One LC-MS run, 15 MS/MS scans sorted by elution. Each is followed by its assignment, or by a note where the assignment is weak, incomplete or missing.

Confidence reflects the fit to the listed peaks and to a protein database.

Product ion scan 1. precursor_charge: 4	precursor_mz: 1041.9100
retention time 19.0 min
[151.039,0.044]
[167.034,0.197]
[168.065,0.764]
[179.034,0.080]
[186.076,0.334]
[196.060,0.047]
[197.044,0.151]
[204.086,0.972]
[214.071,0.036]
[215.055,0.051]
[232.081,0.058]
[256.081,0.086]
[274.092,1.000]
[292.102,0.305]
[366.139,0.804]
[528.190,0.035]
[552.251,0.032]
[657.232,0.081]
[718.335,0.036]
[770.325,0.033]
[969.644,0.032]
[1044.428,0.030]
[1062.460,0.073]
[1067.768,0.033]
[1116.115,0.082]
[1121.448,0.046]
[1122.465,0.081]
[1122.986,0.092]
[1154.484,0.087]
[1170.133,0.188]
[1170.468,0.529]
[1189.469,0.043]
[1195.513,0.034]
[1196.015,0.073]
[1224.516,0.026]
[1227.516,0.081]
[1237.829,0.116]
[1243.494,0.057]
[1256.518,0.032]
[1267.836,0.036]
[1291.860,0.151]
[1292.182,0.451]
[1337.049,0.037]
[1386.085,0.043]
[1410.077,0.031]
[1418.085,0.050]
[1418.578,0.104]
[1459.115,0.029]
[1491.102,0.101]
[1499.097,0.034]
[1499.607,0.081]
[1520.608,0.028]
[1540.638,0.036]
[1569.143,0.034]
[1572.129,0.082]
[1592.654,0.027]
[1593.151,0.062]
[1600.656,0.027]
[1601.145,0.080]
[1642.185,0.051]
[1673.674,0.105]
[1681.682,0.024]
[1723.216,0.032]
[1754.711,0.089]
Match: no reliable match

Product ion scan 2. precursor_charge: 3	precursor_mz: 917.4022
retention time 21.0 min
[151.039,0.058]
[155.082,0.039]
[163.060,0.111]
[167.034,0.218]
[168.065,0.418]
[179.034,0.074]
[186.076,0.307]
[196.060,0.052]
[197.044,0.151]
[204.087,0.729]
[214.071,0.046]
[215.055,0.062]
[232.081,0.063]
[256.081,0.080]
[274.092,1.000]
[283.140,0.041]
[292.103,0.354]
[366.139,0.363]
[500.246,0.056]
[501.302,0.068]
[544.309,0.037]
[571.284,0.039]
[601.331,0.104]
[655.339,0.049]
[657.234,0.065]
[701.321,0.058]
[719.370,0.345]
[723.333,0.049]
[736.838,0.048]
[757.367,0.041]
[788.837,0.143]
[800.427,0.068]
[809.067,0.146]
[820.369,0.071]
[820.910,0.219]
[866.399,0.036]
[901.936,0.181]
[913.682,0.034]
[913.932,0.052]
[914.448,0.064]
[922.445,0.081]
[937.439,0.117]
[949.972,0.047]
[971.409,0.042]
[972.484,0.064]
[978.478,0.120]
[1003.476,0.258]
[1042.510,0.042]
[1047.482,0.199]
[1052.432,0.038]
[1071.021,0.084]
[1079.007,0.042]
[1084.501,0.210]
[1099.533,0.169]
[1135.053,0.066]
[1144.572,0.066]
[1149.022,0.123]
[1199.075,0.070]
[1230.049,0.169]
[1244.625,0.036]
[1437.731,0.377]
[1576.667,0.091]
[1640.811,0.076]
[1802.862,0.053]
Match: not identified

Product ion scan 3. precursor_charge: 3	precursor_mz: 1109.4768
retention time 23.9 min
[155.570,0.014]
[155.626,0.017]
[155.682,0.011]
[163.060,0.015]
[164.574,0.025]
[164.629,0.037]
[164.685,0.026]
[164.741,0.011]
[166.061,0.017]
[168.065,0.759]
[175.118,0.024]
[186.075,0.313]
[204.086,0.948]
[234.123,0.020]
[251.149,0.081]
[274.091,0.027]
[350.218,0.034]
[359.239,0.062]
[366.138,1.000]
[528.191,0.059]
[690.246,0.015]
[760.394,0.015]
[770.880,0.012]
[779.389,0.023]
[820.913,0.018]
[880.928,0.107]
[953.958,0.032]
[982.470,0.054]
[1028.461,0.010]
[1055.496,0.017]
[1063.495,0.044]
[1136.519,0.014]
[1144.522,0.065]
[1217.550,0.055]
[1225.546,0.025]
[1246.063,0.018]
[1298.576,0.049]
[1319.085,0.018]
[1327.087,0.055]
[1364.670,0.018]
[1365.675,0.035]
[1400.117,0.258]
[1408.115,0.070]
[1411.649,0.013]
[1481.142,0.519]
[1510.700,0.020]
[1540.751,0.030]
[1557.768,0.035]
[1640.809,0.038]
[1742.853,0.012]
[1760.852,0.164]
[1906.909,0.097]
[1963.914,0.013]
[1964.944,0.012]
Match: LHVGNYN[Glycan:HexNAc4Hex5Fuc1]GTAGDALR, probability 0.90
Theoretical neutral mass: 3325.4091 Da
Matched peaks:
y1 +R 175.118
y3 +AL 359.239
y8 760.394
b2 +LH 251.149
b3 +V 350.218
oxonium HexNAc-2H2O 168.065
oxonium HexNAc-H2O 186.075
oxonium HexNAc 204.086
oxonium HexHexNAc 366.138
oxonium Hex2HexNAc 528.191
Y0++ 779.389
Y1++ 880.928
Y1+Fuc++ 953.958
Y2++ 982.470
Y2+Fuc++ 1055.496
Y3++ 1063.495
Y4++ 1144.522
Y5++ 1225.546
Y0 1557.768
Y1 1760.852
Y1+Fuc 1906.909
Y2 1963.914

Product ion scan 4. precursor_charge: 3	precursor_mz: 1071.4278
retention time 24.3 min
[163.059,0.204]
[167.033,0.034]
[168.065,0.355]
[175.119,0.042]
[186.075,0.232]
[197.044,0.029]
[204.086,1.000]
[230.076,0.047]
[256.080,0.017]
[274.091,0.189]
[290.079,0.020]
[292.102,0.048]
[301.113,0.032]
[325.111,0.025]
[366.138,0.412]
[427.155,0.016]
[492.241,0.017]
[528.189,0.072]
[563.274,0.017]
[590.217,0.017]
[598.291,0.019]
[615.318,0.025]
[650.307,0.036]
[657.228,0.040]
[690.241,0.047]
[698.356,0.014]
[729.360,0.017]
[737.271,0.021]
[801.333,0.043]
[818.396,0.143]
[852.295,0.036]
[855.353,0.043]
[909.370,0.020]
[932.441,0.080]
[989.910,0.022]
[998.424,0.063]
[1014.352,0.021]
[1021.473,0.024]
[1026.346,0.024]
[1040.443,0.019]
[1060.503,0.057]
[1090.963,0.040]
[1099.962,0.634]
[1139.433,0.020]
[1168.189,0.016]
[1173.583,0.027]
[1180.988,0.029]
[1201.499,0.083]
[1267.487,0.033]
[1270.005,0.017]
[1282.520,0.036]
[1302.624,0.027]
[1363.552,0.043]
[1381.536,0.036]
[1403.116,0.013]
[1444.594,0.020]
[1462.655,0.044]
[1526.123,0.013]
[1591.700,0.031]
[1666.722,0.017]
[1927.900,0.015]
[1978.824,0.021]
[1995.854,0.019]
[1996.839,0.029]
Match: NDAGSYEC[Carbamidomethyl]EIQNPASANR plus an N-glycan near 1216 Da; its composition is open, probability 0.90
Matched peaks:
y1 +R 175.119
y6 615.318
y7 +N 729.360
b2 +ND 230.076
b3 +A 301.113
b7 737.271
b9 +C[Carbamidomethyl]E 1026.346
b10 +I 1139.433
b11 +Q 1267.487
b12 +N 1381.536
y6-NH3 598.291
b5-H2O 427.155
b6-H2O 590.217
oxonium HexNAc-2H2O 168.065
oxonium HexNAc-H2O 186.075
oxonium HexNAc 204.086
oxonium HexHexNAc 366.138
oxonium Hex2HexNAc 528.189
Y2+++ 801.333
Y3+++ 855.353
Y4+++ 909.370
Y0++ 998.424
Y1++ 1099.962
Y2++ 1201.499
Y3++ 1282.520
Y4++ 1363.552
Y5++ 1444.594
Y0 1995.854
int(EC[Carbamidomethyl]) 290.079

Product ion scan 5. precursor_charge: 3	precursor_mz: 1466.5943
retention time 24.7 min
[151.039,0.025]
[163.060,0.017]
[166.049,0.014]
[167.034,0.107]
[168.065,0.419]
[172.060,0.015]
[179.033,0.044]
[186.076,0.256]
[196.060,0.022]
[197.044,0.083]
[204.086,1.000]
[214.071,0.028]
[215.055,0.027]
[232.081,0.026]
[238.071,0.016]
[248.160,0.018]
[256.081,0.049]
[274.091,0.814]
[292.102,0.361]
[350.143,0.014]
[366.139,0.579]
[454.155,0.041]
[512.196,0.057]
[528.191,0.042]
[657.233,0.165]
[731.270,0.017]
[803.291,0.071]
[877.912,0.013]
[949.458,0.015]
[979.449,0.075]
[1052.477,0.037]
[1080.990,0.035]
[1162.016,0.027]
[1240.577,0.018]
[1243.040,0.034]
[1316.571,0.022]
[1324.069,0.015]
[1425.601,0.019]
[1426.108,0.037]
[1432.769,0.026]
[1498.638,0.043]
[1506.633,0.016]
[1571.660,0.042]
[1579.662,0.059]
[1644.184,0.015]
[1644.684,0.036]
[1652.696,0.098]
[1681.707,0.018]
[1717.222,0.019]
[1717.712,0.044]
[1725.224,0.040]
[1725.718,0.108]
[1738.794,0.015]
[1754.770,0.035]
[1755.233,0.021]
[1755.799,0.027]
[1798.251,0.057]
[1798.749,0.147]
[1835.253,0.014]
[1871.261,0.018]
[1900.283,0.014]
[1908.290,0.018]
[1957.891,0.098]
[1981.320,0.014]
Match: GN[Glycan:HexNAc4Hex5Fuc1NeuAc3]ITEYQC[Carbamidomethyl]HQYITK as its M+1 isotope, probability 0.90
Theoretical neutral mass: 4395.7351 Da
Matched peaks:
y2 +TK 248.160
y7 949.458
y9 +YQ 1240.577
oxonium HexNAc-2H2O 168.065
oxonium HexNAc-H2O 186.076
oxonium HexNAc 204.086
oxonium NeuAc-H2O 274.091
oxonium NeuAc 292.102
oxonium HexHexNAc 366.139
oxonium HexHexNAcFuc 512.196
oxonium Hex2HexNAc 528.191
oxonium HexHexNAcNeuAc 657.233
Y0++ 877.912
Y1++ 979.449
Y1+Fuc++ 1052.477
Y2++ 1080.990
Y3++ 1162.016
Y4++ 1243.040
Y5++ 1324.069
Y1 1957.891

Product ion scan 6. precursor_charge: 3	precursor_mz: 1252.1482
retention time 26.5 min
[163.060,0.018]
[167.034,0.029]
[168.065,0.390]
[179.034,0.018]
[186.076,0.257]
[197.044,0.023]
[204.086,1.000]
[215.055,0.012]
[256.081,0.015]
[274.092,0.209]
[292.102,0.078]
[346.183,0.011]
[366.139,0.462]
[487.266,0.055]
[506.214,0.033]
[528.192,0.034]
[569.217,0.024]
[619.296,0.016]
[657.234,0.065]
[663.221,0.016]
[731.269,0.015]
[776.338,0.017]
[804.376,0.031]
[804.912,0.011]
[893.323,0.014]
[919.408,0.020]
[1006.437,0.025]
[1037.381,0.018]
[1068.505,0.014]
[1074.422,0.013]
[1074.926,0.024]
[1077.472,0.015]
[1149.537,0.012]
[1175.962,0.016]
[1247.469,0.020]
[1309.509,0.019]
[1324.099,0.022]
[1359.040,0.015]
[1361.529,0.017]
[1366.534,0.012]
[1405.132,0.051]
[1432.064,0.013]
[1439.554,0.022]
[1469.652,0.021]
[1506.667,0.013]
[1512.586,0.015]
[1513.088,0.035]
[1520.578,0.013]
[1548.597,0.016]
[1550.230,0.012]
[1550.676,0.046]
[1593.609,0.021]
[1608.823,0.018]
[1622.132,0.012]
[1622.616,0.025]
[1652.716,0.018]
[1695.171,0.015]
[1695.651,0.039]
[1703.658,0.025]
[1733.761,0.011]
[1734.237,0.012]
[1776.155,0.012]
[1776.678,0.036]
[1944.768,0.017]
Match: none found

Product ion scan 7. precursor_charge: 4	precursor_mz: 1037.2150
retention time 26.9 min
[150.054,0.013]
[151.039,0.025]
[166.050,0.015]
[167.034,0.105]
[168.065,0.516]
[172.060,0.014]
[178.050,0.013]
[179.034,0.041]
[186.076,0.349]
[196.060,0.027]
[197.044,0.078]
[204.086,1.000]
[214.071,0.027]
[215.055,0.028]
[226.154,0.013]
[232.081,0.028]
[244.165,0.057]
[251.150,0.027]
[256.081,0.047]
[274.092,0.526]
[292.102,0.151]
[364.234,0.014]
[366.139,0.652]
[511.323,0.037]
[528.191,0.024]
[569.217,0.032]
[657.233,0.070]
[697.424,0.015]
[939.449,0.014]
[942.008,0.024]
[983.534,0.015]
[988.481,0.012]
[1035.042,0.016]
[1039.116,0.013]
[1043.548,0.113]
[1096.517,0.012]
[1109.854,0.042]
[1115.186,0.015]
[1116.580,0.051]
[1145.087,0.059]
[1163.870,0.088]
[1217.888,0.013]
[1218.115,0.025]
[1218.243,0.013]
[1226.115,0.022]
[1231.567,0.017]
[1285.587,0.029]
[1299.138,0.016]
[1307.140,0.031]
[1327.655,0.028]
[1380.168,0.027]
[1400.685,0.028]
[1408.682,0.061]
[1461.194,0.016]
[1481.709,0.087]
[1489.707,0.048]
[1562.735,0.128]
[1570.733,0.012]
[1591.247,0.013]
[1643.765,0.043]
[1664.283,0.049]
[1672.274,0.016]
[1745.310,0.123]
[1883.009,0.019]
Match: LHINHNN[Glycan:HexNAc5Hex5Fuc1NeuAc1]LTESVGPLPK, probability 0.90
Theoretical neutral mass: 4144.8204 Da
Matched peaks:
y2 +PK 244.165
y5 +GPL 511.323
y7 +SV 697.424
b2 +LH 251.150
b3 +I 364.234
y2-H2O 226.154
oxonium HexNAc-2H2O 168.065
oxonium HexNAc-H2O 186.076
oxonium HexNAc 204.086
oxonium NeuAc-H2O 274.092
oxonium NeuAc 292.102
oxonium HexHexNAc 366.139
oxonium Hex2HexNAc 528.191
oxonium HexHexNAcNeuAc 657.233
Y0++ 942.008
Y1++ 1043.548
Y1+Fuc++ 1116.580
Y2++ 1145.087
Y2+Fuc++ 1218.115
Y3++ 1226.115
Y4++ 1307.140
Y0 1883.009

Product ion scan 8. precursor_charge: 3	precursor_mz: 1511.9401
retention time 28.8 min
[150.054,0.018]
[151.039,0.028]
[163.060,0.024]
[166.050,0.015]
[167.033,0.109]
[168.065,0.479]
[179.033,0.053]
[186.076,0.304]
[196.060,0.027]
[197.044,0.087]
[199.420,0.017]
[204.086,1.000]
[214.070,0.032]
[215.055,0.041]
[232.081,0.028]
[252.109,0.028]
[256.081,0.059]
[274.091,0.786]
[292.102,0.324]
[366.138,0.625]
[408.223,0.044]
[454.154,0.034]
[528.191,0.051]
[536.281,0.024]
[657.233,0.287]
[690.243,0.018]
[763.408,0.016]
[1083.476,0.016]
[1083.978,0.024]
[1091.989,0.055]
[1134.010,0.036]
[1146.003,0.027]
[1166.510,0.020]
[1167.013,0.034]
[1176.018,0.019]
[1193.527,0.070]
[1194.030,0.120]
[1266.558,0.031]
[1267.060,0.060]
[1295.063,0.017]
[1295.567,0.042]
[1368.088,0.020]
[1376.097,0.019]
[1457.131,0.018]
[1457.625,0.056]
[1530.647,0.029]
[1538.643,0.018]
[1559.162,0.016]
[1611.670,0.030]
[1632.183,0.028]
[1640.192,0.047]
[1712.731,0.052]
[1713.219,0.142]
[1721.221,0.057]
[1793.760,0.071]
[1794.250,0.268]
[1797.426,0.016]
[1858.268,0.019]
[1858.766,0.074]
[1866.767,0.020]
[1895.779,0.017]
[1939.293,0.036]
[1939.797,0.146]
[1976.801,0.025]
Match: N[Glycan:HexNAc4Hex5Fuc1NeuAc2]HTC[Carbamidomethyl]NLQQTC[Carbamidomethyl]YNLQGGFK, probability 0.90
Theoretical neutral mass: 4532.7988 Da
Matched peaks:
y4 408.223
y5 +Q 536.281
y7 +NL 763.408
b2 +NH 252.109
oxonium HexNAc-2H2O 168.065
oxonium HexNAc-H2O 186.076
oxonium HexNAc 204.086
oxonium NeuAc-H2O 274.091
oxonium NeuAc 292.102
oxonium HexHexNAc 366.138
oxonium Hex2HexNAc 528.191
oxonium HexHexNAcNeuAc 657.233
Y0++ 1091.989
Y1++ 1193.527
Y1+Fuc++ 1266.558
Y2++ 1295.063
Y2+Fuc++ 1368.088
Y3++ 1376.097
Y4++ 1457.131
Y1++ isotope 1194.030
Y1+Fuc++ isotope 1267.060
Y2++ isotope 1295.567
Y4++ isotope 1457.625

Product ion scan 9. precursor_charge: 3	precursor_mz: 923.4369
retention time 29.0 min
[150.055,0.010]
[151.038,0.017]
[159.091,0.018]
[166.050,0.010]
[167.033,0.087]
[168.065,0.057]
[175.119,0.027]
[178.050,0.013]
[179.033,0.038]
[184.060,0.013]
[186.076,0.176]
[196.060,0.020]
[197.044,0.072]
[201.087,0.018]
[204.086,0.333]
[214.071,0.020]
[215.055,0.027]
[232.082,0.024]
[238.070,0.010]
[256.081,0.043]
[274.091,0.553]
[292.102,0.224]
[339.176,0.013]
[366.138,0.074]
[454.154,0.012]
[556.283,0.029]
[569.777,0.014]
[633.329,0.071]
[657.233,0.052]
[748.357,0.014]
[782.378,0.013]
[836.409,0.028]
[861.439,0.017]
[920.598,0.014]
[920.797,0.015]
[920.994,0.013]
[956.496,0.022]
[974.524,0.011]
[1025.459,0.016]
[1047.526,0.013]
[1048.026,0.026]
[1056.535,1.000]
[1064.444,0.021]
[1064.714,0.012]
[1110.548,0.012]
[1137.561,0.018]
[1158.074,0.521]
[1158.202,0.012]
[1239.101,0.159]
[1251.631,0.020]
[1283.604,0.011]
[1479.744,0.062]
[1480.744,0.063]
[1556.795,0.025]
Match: AEAGARPEENLILDAQATSR, carrying O-linked sugar of composition HexNAc1Hex1NeuAc1 (+656.228 Da) at an undetermined site, probability 0.90
Matched peaks:
y1 +R 175.119
y6 633.329
y7 +D 748.357
y8 +L 861.439
y9 +I 974.524
y14 1556.795
y18++ 956.496
b2 +AE 201.087
b6 556.283
b8 +PE 782.378
b10 +EN 1025.459
b11++ +L 569.777
b12 +I 1251.631
b14 +LD 1479.744
oxonium HexNAc-2H2O 168.065
oxonium HexNAc-H2O 186.076
oxonium HexNAc 204.086
oxonium NeuAc-H2O 274.091
oxonium NeuAc 292.102
oxonium HexHexNAc 366.138
oxonium HexHexNAcNeuAc 657.233
Y0++ 1056.535
Y1++ 1158.074
b14 isotope 1480.744

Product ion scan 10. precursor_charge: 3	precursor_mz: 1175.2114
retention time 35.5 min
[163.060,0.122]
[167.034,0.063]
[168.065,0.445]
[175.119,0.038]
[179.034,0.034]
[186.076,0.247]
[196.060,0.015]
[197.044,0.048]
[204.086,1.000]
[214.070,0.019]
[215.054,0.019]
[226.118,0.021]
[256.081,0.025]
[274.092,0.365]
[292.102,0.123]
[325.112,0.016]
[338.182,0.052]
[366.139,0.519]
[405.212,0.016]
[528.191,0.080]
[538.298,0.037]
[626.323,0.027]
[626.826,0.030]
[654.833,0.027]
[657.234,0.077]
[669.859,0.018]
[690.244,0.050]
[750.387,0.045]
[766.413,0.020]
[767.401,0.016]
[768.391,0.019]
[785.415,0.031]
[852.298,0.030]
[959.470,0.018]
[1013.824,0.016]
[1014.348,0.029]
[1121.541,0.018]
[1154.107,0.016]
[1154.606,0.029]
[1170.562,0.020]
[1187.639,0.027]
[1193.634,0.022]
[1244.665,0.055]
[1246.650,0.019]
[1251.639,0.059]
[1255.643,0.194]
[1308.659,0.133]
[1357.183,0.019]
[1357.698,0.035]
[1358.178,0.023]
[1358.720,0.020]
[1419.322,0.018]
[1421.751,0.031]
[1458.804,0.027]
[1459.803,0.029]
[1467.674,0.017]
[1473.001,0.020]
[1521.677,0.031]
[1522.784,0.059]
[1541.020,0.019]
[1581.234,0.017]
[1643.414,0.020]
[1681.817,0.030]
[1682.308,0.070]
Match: VSVNTANVTLGPQLM[Oxidation]EVTVYR plus an N-glycan near 1216 Da; its composition is open, probability 0.90
Matched peaks:
y1 +R 175.119
y2 +Y 338.182
y4 +TV 538.298
y6 +EV 766.413
y10 1251.639
y10++ 626.323
y11 +G 1308.659
y11++ 654.833
y12 +L 1421.751
y13 +T 1522.784
b8 785.415
y10-CH4SO 1187.639
y11-CH4SO 1244.665
b8-H2O 767.401
b8-NH3 768.391
oxonium HexNAc-2H2O 168.065
oxonium HexNAc-H2O 186.076
oxonium HexNAc 204.086
oxonium HexHexNAc 366.139
oxonium Hex2HexNAc 528.191
Y0++ 1154.107
Y1++ 1255.643
Y2++ 1357.183
int(PQ) 226.118
y10++ isotope 626.826
Y0++ isotope 1154.606

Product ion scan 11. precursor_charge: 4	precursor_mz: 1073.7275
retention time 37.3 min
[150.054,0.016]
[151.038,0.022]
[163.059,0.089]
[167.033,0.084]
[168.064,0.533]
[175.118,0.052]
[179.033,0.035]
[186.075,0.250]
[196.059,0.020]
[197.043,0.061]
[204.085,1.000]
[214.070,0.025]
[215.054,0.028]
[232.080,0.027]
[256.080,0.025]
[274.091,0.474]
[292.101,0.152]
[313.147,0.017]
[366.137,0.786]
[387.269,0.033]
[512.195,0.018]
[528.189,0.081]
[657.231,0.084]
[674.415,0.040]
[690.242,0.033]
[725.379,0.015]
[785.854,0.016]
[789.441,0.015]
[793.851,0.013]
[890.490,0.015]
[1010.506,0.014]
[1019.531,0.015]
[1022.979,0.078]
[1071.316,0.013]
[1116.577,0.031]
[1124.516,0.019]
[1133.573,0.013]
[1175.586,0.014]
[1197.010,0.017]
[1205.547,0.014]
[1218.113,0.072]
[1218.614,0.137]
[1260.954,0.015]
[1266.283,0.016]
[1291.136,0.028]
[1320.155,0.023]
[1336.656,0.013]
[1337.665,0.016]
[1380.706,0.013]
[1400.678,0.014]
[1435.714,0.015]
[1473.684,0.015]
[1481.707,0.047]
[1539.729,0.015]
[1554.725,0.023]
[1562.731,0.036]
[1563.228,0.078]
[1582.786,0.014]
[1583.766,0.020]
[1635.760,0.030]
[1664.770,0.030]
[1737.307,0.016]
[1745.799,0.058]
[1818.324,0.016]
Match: LDAPTNLQFVN[Glycan:HexNAc4Hex5Fuc1NeuAc1]ETDSTVLVR, probability 0.90
Theoretical neutral mass: 4290.8783 Da
Matched peaks:
y1 +R 175.118
y3 +LV 387.269
y6 +STV 674.415
y7 +D 789.441
y8 +T 890.490
y9 +E 1019.531
y10 +N 1133.573
b7 725.379
oxonium HexNAc-2H2O 168.064
oxonium HexNAc-H2O 186.075
oxonium HexNAc 204.085
oxonium NeuAc-H2O 274.091
oxonium NeuAc 292.101
oxonium HexHexNAc 366.137
oxonium HexHexNAcFuc 512.195
oxonium Hex2HexNAc 528.189
oxonium HexHexNAcNeuAc 657.231
Y0++ 1116.577
Y1++ 1218.113
Y1+Fuc++ 1291.136
Y3++ 1400.678
Y4++ 1481.707
Y5++ 1562.731
int(PTN) 313.147
Y1++ isotope 1218.614
Y5++ isotope 1563.228

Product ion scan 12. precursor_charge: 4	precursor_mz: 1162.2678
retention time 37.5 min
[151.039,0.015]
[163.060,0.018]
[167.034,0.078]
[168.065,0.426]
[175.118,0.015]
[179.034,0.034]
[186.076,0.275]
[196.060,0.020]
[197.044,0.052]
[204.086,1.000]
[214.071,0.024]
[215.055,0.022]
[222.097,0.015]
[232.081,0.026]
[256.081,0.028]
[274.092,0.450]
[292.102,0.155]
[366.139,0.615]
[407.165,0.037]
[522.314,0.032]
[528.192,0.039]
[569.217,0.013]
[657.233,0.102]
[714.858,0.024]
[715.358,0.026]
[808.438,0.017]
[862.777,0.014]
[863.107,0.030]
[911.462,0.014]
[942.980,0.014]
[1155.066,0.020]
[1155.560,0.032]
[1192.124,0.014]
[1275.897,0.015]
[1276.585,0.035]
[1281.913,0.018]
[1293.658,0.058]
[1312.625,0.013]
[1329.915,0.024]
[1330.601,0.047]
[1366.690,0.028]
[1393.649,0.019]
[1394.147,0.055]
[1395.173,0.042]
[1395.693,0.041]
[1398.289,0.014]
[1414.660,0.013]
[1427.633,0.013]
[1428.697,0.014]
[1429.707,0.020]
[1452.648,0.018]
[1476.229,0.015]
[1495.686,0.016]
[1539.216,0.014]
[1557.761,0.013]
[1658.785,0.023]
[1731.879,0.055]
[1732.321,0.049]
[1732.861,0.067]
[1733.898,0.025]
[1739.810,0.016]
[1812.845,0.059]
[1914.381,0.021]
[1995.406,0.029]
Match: no confident match

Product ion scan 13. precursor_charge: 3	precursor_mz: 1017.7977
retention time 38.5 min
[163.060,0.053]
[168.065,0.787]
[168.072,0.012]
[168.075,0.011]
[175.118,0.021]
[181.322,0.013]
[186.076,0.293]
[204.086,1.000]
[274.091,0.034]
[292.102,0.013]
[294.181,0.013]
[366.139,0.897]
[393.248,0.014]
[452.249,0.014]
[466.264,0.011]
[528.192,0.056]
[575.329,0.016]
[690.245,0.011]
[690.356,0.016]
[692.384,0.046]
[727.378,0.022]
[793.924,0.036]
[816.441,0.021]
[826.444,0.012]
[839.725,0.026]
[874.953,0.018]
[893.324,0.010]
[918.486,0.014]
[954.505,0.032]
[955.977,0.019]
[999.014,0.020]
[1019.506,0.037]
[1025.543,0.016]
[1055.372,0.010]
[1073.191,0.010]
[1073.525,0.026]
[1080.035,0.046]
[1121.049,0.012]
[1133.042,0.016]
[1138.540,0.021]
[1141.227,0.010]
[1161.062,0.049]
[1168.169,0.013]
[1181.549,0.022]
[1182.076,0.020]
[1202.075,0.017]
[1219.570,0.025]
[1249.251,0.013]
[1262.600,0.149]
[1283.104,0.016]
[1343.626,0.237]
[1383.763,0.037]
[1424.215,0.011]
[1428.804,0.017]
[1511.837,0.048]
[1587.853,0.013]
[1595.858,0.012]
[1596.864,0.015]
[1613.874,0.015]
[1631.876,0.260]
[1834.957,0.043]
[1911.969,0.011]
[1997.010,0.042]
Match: not identified

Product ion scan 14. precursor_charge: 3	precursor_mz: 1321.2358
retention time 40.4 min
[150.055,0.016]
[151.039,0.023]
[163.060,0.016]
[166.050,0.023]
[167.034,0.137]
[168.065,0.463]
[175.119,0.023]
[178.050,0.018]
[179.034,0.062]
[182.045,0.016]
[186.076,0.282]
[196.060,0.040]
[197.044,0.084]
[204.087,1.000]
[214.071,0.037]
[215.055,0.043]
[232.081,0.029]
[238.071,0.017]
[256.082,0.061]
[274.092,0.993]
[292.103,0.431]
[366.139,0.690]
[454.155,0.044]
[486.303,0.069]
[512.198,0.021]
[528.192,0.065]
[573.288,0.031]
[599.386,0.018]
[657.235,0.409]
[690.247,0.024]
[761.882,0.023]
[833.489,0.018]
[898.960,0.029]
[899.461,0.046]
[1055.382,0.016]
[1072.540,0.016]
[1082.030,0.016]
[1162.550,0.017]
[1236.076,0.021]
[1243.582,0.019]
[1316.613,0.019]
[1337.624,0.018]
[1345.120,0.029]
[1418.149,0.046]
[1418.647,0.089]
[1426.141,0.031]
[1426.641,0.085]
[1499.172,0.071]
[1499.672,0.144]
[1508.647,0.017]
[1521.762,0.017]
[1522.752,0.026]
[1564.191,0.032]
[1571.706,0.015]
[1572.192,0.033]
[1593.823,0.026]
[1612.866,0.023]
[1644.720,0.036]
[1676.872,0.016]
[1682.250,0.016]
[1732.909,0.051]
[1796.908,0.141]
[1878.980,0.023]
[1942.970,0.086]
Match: M[Oxidation]IENGSLSFLPTLR plus an N-glycan near 2368 Da; its composition is open, probability 0.90
Matched peaks:
y1 +R 175.119
y4 +PTL 486.303
y5 +L 599.386
y7 +SF 833.489
oxonium HexNAc-2H2O 168.065
oxonium HexNAc-H2O 186.076
oxonium HexNAc 204.087
oxonium NeuAc-H2O 274.092
oxonium NeuAc 292.103
oxonium HexHexNAc 366.139
oxonium HexHexNAcFuc 512.198
oxonium Hex2HexNAc 528.192
oxonium HexHexNAcNeuAc 657.235
Y1++ 898.960
Y4++ 1162.550
Y5++ 1243.582
Y0 1593.823
Y1 1796.908
Y1+Fuc 1942.970
Y1++ isotope 899.461

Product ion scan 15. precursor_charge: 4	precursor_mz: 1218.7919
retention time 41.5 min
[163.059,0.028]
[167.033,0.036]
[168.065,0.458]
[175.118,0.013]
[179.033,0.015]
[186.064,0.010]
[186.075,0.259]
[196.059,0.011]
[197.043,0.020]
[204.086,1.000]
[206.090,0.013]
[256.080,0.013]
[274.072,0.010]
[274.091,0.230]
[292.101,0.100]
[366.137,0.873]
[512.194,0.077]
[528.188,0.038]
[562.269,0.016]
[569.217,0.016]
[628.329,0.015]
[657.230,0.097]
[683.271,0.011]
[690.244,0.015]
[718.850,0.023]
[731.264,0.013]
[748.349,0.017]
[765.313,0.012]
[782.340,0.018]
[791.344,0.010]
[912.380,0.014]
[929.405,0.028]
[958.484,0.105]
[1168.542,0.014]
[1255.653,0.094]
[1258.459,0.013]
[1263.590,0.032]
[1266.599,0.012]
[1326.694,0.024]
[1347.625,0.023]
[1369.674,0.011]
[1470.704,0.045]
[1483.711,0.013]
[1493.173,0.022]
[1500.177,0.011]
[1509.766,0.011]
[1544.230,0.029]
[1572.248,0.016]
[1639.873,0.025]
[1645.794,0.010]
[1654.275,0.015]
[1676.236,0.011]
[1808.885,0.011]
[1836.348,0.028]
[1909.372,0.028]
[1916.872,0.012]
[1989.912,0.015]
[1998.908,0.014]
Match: NPNNDQVFPNGTLAPSIPIWGGSWR carrying about 2134 Da of N-glycan of unsettled composition, taking the precursor as the M+1 isotope peak, probability 0.90
Matched peaks:
y1 +R 175.118
y5 562.269
y6 +W 748.349
y8 +PI 958.484
y11 +PSI 1255.653
y11++ 628.329
y12 +A 1326.694
b6 683.271
b7 +V 782.340
b8 +F 929.405
b7-NH3 765.313
b8-NH3 912.380
oxonium HexNAc-2H2O 168.065
oxonium HexNAc-H2O 186.075
oxonium HexNAc 204.086
oxonium HexHexNAc 366.137
oxonium HexHexNAcFuc 512.194
oxonium Hex2HexNAc 528.188
Y1++ 1470.704
Y2++ 1572.248

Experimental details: The proteins underwent trypsin digestion. The data were collected using HCD fragmentation.